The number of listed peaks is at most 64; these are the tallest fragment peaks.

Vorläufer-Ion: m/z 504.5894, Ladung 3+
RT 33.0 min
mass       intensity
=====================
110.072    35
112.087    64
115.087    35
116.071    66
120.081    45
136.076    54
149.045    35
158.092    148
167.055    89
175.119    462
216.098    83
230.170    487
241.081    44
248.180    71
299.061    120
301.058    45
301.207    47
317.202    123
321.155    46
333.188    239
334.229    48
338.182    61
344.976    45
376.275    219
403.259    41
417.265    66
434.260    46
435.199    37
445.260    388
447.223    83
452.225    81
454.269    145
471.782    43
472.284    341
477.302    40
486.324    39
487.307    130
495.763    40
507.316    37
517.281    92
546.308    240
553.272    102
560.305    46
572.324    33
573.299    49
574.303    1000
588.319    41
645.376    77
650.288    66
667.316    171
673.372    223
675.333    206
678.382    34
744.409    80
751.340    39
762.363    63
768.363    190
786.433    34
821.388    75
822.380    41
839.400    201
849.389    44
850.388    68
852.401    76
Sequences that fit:
#1 [TMT6plex]-SQEVATNTNYR | 0.99
Modifications: a TMT 6/10/11-plex tag on the N-terminus | Formula: C60[13C]4H103N18[15N]O23 | Monoisotopic mass: 1510.7579 Da | Error: -7.6 ppm | Bonds covered: 10 of 10 | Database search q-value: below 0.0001 | Protein's organism: Equus caballus | Neutral mass: 1510.746 Da | Stretches of unproven order: none
Peak annotations:
112.087  Imm-R-NH3
136.076  Imm-Y
158.092  y1-NH3+
175.119  y1+
216.098  int. TN
230.170  tag ion
317.202  b1+
321.155  y2-NH3+
338.182  y2+
417.265  a2+
435.199  y3-NH3+
445.260  b2+
452.225  y3+
546.308  a3+
553.272  y4+
574.303  b3+
645.376  a4+
650.288  y5-NH3+
667.316  y5+
673.372  b4+
744.409  b5+
751.340  y6-NH3+
768.363  y6+
821.388  y7-H2O+
822.380  y7-NH3+
839.400  y7+

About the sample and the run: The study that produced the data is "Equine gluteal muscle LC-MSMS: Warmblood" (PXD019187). Organism of origin: Equus caballus. Experimental condition: strain: Warmblood; material: gluteus medius muscle; mixed groups: myofibrillar myopathy and control horses in one TMT10 set; extract: RIPA buffer protein extract, tryptic peptides. Protease: trypsin. Mass spectrometer used: Q Exactive HF.